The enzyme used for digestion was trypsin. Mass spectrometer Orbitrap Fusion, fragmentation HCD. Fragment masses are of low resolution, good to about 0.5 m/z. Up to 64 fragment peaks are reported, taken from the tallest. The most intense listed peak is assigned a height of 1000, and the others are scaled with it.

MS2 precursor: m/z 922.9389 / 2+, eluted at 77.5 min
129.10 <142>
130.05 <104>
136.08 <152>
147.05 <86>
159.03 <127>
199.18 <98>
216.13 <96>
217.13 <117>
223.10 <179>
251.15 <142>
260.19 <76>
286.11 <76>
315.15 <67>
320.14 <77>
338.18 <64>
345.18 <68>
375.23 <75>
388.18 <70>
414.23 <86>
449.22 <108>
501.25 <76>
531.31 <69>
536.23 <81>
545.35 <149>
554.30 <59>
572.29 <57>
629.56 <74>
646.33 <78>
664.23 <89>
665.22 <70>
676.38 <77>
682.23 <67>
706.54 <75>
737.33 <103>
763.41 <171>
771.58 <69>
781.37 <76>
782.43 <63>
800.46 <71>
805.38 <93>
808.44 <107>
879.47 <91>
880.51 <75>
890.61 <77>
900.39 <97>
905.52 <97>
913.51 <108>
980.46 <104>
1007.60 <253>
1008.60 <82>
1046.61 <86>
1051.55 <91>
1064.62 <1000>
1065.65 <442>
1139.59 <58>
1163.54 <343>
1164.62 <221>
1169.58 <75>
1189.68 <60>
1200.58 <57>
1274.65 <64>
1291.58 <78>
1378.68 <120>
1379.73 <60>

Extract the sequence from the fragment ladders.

The precursor at m/z 922.9389 with charge 2+ has a neutral mass of 1843.863 Da.

Stepping through the y ions from the C-terminus, beginning from water plus a proton (19.018):
y1 147.05: +128.03 = K/Q
y2 260.19: +113.14 = L/I
y3 375.23: +115.04 = D
y5 545.35: +170.12 = maybe A + V, or G + L/I; order not shown
y6 676.38: +131.03 = M
y7 763.41: +87.03 = S
y9 1007.60: +244.19 = maybe D + E, or F + P, or L/I + M, or M(+15.99) + P; order not shown
y10 1064.62: +57.02 = G
y11 1163.54: +98.92 = V
y12 1291.58: +128.04 = K/Q
y13 1378.68: +87.10 = S
Between the last y ion and the whole peptide (MH+): 466.19 = a stretch of undetermined residues

Series: b; read from: N-terminus; start: a proton (1.007):
b2 251.15: +250.14 = maybe C + F, or C + M(+15.99), or H + L/I, or S + Y; order not shown
b3 338.18: +87.03 = S
b5 554.30: +216.12 = maybe C + L/I, or D + T, or E + S; order not shown
b6 682.23: +127.93 = K/Q
b7 781.37: +99.14 = V
b(n) 1169.58: +388.21 = a stretch of undetermined residues

Across the two ladders, b 338.18 to the complement of y 1378.68: 129.02 = E

Combined: [250.14 Da]SES(K/Q)VG[244.19 Da]SM[170.12 Da]DL(K/Q). These steps give only the mass of each gap. Each L may be isoleucine.

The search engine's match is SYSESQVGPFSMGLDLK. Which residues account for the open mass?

250.14 Da is SY, whose residues add up to 250.095.
244.19 Da is PF, whose residues add up to 244.121.
170.12 Da is GL, whose residues add up to 170.106.
Whole peptide: calculated 1843.866 Da, measured 1843.863.

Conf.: near certain
Fragment matches: y1-H2O = 129.10, Imm-Y = 136.08, y1 = 147.05, a2 = 223.10, b2 = 251.15, y2 = 260.19, b3-H2O = 320.14, b3 = 338.18, y3 = 375.23, b4-H2O = 449.22, b5-H2O = 536.23, y5 = 545.35, b5 = 554.30, y12^2+ = 646.33, b6-H2O = 664.23, y6 = 676.38, b6 = 682.23, y7 = 763.41, b7 = 781.37, y16^2+ = 879.47, y9 = 1007.60, y9 isotope = 1008.60, y10-H2O = 1046.61, y10 = 1064.62, y10 isotope = 1065.65, y11 = 1163.54, y11 isotope = 1164.62, b11 = 1169.58, y12-NH3 = 1274.65, y12 = 1291.58, y13 = 1378.68, y13 isotope = 1379.73